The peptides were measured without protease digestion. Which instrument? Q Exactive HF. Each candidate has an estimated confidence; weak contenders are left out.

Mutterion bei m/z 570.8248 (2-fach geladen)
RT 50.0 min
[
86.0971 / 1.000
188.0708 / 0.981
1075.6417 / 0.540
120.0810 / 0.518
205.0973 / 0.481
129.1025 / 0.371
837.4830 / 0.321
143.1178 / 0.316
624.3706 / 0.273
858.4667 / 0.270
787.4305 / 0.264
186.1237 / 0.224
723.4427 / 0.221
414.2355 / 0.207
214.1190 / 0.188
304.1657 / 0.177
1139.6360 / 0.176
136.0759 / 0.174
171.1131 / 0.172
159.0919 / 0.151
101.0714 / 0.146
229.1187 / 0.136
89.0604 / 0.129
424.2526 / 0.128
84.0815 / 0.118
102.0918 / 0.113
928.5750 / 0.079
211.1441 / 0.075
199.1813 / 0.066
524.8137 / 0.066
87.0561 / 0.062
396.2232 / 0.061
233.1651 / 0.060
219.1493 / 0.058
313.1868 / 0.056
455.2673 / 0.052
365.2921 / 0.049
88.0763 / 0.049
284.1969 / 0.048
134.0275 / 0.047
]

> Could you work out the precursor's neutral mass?
Neutral mass = 2 × (m/z − 1.00728) = 1139.635 Da.

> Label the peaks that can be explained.
Imm-K-NH3 84.0815; Imm-L/I 86.0971; Imm-N 87.0561; a2+ 143.1178; Imm-W 159.0919; b2+ 171.1131; y1+ 205.0973; y2+ 304.1657; internal-VNV 313.1868; b4-H2O+ 396.2232; b4+ 414.2355; internal-PIVN 424.2526; b6+ 624.3706; b7+ 723.4427; b8+ 837.4830

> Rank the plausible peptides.
VAKDPIVNVW
Certainty: 99%

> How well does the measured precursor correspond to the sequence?
That is an error of +1.0 ppm, since the calculated m/z is 570.8242.

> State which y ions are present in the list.
y1 and y2.

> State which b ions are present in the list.
b2, b4, b6, b7 and b8.